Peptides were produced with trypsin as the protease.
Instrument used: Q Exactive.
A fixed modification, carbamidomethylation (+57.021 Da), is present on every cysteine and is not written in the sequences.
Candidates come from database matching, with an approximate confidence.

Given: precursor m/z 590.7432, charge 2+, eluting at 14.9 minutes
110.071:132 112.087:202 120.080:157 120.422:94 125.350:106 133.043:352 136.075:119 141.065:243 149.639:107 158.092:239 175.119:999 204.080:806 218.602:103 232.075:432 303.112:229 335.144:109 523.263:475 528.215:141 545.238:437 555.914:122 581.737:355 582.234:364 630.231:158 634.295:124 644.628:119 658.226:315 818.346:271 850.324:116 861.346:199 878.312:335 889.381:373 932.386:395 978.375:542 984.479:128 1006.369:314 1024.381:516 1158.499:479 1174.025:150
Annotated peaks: 175.119: y1, 204.080: a2, 978.375: a9, 523.263: y4, 232.075: b2, 932.386: y8-NH3, 582.234: precursor-NH3^2, 581.737: precursor-H2O^2, 133.043: a1, 878.312: b8, 658.226: b6, 1006.369: b9, 158.092: y1-NH3, 303.112: b3, 112.087: imm R-NH3, 861.346: y7-NH3, 630.231: a6, 120.080: imm F, 136.075: imm Y
Call: CAAGFEYGQR + a sodium ion in place of a proton (+21.982 Da) (site open)
Confidence: probable, 90%
Competing matches: none close
Measured neutral mass: 1179.472 Da